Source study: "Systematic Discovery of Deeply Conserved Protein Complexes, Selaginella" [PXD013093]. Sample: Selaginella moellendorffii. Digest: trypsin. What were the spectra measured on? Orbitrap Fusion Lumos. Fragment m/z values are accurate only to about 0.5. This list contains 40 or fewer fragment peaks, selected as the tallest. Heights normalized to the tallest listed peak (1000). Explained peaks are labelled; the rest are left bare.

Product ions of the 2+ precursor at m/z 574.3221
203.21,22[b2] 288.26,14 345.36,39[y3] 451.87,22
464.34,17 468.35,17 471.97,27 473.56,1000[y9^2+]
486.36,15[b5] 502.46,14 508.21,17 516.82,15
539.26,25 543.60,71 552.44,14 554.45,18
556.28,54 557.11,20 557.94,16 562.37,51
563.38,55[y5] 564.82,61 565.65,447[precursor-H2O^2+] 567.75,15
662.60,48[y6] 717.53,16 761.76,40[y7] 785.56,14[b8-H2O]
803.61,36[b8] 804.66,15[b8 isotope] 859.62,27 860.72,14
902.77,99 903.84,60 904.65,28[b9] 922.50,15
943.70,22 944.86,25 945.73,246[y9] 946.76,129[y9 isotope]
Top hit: TTPSVVAFTPK (prob. 0.99)
Modified residues: none
Molecular formula: C53H86N12O16
Precursor mass error: +1.0 ppm
Share of listed intensity explained: 74%
Bond coverage: 6 of 10
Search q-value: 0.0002
Precursor neutral mass: 1146.630 Da